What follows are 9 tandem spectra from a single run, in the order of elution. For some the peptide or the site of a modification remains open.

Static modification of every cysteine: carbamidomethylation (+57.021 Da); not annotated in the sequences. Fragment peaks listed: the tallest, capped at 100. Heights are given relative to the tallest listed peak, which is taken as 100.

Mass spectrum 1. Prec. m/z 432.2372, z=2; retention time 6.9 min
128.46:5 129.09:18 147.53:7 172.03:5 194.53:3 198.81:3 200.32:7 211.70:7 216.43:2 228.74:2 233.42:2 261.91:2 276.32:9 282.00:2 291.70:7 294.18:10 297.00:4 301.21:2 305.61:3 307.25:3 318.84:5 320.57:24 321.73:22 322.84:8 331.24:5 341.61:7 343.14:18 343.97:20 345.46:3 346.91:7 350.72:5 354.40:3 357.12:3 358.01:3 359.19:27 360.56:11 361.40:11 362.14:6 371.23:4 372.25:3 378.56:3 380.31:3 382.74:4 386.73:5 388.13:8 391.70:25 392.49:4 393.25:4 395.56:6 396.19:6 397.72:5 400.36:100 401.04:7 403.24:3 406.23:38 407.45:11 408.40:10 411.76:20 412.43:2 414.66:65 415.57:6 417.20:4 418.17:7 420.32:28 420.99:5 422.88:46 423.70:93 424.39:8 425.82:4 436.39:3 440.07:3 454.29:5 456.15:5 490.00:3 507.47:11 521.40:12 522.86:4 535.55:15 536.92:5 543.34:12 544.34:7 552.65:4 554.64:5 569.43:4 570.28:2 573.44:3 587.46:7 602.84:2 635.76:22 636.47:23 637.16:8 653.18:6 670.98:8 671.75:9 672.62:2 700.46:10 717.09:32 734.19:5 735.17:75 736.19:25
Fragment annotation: 129.09: y1-H2O, 294.18: y2, 343.14: b3, 422.88: prec-H2O++, 521.40: y4, 636.47: y5, 700.46: b6-NH3, 735.17: y6, 736.19: y6 iso1
Candidate peptides: {"KVDNIM[Oxidation]K": "moderate"}
Precursor neutral mass: 862.460 Da

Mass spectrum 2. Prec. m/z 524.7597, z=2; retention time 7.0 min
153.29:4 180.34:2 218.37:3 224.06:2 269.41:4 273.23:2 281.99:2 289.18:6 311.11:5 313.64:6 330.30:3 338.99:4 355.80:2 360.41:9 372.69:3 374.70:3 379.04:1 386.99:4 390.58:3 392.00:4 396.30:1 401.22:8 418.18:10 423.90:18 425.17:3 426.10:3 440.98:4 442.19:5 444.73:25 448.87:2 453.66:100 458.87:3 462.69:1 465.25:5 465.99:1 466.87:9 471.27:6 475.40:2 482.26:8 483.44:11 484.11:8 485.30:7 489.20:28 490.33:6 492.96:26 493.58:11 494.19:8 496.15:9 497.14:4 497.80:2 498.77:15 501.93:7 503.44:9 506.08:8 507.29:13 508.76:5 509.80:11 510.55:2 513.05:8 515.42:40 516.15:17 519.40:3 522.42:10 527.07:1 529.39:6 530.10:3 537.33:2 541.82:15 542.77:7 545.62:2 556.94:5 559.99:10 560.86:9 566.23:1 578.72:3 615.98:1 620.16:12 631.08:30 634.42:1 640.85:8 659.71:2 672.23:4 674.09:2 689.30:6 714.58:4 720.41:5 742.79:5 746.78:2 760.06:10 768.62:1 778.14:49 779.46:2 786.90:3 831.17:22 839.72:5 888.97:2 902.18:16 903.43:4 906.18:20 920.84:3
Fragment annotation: nothing assigned
Candidate peptides: not identified
Precursor neutral mass: 1047.505 Da

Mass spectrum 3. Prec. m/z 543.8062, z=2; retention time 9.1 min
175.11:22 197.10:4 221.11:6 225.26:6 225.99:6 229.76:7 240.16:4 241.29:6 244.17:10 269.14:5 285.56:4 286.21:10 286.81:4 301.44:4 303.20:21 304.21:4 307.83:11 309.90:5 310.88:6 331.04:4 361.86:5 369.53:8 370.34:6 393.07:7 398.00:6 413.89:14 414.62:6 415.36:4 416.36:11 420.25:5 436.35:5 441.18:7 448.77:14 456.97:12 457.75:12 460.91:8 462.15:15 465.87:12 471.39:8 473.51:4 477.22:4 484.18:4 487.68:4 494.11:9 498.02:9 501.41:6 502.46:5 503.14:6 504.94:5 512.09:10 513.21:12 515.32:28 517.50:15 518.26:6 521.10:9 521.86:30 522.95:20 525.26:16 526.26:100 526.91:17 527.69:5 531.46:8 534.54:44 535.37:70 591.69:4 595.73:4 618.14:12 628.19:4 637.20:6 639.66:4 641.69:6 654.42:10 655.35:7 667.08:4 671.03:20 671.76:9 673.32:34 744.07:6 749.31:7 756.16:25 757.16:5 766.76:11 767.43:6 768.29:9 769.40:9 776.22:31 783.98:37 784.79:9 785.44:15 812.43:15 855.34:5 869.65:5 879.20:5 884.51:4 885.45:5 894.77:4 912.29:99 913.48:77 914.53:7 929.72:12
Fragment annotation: 175.11: y1, 303.20: y2, 413.89: b4, 465.87: y7++, 515.32: y8++, 534.54: prec-H2O++, 671.03: b6, 673.32: y5, 912.29: b8
Candidate peptides: {"GVTREQIQR": "strong"}
Backbone bonds with an ion: 6 of 8
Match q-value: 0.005
Precursor neutral mass: 1085.598 Da

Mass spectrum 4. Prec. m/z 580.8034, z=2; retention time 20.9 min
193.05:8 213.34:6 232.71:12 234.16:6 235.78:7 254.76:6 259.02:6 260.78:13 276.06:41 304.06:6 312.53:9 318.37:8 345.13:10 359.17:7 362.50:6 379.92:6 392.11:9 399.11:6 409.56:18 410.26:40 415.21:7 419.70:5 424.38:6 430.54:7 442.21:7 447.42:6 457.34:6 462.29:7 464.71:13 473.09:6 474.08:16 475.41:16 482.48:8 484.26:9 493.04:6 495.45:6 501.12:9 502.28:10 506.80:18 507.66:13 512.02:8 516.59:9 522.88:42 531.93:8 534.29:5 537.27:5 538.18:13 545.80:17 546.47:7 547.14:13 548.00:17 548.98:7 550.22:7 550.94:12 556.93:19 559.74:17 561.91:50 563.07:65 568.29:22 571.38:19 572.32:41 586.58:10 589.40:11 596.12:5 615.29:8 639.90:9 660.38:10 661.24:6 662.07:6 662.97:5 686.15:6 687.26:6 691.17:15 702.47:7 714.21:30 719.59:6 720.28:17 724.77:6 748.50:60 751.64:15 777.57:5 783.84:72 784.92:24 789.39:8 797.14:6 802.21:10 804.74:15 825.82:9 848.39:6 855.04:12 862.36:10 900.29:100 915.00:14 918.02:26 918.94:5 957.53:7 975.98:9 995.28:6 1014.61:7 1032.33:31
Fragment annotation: 501.12: y4, 615.29: y5, 660.38: b6, 661.24: b6 iso1, 714.21: y6, 900.29: y8
Candidate peptides: {"FIGEVNPEQK": "moderate"}
Precursor neutral mass: 1159.592 Da

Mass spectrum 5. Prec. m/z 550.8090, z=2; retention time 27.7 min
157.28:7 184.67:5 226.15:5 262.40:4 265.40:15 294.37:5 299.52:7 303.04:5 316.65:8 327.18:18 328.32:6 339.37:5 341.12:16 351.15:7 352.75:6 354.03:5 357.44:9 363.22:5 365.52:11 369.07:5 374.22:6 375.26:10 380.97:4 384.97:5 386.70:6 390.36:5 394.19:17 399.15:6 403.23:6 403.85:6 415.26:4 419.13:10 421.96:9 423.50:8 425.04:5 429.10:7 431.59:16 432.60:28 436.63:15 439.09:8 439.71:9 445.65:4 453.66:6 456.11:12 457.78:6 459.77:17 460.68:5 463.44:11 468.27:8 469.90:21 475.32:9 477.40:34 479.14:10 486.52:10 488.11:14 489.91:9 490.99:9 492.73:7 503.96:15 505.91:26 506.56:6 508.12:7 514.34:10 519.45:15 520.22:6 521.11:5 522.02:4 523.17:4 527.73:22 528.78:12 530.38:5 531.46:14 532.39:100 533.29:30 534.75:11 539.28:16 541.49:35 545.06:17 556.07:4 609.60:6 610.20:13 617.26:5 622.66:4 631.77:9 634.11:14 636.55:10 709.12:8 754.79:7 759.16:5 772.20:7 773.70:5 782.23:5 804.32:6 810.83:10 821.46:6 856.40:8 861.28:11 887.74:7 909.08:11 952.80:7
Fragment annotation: nothing assigned
Candidate peptides: unidentified
Precursor neutral mass: 1099.603 Da

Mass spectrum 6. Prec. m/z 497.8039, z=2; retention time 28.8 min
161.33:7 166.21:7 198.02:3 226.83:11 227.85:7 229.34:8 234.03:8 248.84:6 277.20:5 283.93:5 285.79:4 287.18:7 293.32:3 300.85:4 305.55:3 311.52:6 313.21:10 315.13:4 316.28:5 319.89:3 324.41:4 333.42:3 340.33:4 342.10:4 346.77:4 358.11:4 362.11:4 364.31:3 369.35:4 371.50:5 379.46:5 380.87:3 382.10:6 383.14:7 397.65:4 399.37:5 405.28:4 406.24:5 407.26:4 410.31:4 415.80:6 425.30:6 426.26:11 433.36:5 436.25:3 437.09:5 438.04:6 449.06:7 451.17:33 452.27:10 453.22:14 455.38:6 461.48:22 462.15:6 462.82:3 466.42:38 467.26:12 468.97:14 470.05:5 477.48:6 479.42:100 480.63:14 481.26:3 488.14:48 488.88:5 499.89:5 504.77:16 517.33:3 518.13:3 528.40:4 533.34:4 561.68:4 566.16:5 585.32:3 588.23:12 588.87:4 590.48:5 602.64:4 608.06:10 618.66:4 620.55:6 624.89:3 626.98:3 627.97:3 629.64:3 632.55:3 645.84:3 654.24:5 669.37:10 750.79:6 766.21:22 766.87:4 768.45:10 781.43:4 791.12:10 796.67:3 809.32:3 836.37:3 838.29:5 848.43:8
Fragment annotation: nothing assigned
Candidate peptides: unassigned
Precursor neutral mass: 993.593 Da

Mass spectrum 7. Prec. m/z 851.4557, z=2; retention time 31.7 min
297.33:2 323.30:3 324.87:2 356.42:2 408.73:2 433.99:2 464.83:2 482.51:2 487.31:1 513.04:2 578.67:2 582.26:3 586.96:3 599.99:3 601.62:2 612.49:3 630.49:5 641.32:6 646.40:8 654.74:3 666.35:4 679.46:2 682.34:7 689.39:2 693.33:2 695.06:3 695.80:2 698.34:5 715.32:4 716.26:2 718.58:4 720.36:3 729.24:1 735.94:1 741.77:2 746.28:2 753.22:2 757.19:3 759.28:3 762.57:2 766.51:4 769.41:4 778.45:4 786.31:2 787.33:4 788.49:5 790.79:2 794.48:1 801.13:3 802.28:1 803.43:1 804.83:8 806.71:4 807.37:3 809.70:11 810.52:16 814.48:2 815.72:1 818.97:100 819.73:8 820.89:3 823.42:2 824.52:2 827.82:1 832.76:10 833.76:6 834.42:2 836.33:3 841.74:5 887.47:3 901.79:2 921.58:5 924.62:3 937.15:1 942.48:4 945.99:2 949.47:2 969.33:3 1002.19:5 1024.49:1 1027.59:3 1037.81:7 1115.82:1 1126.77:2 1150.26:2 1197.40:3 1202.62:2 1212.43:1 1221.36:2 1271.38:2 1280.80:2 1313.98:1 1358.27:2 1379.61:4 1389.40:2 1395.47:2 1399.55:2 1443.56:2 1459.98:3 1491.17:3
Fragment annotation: nothing assigned
Candidate peptides: no peptide assigned
Precursor neutral mass: 1700.897 Da

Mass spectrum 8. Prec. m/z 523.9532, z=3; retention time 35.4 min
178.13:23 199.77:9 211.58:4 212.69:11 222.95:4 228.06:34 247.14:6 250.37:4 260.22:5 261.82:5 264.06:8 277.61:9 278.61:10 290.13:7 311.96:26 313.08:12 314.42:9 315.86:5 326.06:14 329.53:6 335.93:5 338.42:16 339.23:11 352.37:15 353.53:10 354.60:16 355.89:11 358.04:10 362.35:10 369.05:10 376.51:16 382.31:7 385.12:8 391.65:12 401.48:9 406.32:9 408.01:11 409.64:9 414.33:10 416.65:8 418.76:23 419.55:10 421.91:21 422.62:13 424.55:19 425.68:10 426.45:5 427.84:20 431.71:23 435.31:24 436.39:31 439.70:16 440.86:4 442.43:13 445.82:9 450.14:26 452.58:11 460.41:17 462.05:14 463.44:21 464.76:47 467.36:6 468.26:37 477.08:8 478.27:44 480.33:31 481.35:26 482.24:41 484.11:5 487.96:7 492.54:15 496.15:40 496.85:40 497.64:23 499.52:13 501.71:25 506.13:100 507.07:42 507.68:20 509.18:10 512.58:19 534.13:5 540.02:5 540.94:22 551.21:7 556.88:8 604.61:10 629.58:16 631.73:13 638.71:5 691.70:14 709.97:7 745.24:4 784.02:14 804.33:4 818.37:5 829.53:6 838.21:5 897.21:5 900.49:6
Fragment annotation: nothing assigned
Candidate peptides: no reliable match
Precursor neutral mass: 1568.838 Da

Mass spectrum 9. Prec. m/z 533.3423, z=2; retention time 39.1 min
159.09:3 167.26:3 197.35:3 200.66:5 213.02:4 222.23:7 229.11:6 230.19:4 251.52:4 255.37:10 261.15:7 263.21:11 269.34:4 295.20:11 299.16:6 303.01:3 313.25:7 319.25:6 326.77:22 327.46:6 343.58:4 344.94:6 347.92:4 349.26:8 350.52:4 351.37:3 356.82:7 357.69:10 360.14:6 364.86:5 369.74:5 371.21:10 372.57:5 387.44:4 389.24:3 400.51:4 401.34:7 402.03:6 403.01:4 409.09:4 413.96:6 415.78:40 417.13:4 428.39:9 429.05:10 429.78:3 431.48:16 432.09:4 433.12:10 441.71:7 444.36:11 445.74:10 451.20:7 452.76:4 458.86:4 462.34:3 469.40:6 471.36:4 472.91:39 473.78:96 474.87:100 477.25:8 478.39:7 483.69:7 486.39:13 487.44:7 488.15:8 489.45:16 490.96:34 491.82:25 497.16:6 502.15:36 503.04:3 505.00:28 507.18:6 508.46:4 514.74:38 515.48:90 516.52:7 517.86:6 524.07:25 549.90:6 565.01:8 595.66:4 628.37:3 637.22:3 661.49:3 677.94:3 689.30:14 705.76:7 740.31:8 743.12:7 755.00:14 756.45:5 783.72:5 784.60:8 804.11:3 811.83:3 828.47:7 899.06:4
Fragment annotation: nothing assigned
Candidate peptides: no peptide assigned
Precursor neutral mass: 1064.670 Da

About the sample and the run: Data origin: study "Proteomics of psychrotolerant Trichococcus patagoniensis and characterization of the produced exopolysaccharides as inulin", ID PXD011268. In terms of species, the sample is from Trichococcus patagoniensis. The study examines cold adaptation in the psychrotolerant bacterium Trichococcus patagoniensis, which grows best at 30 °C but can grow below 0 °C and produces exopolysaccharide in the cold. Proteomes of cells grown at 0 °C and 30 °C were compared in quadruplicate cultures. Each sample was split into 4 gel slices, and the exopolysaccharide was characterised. Experimental condition: strain: DSM 18806T; material: cells; treatment: growth at 30 °C; extract: French press lysate, in-gel tryptic digest; fraction: gel slice d. Protein cleavage by trypsin. Recorded with CID fragmentation (instrument: LTQ Orbitrap). The fragment scans are low resolution (about ±0.5 m/z).